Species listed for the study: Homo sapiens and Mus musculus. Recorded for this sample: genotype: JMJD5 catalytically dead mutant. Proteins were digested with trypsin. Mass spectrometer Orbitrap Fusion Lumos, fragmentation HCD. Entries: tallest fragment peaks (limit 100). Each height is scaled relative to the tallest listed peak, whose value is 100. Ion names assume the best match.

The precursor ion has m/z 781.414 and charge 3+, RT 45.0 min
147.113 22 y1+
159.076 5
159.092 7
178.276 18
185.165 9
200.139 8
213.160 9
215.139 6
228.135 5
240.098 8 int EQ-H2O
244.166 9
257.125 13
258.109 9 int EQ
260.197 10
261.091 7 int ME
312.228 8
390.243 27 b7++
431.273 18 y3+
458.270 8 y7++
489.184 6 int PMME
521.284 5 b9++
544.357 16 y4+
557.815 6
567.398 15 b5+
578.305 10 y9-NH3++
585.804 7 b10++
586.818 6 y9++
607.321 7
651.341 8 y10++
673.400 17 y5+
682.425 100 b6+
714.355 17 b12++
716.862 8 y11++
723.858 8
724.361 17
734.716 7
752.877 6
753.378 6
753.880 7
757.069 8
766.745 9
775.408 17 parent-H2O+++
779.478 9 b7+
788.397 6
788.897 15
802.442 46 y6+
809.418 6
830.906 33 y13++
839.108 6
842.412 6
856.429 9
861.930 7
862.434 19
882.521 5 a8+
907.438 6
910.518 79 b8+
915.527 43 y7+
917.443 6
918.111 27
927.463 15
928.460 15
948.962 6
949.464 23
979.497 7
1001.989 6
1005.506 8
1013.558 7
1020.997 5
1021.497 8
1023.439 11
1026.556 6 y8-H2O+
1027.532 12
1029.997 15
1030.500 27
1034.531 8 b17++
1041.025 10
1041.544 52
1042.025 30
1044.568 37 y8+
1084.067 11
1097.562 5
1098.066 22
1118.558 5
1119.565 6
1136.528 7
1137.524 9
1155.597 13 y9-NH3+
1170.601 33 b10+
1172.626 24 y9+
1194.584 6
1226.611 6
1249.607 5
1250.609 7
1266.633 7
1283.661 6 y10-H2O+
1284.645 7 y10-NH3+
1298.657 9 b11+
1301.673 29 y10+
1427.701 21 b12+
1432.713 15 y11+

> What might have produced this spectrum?
RLLALDPMMEQEIEEIRQK
Assignment confidence: 99%

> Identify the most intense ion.
The signal at m/z 682.425 corresponds to b6+, namely the first 6 residues (RLLALD), charge 1+.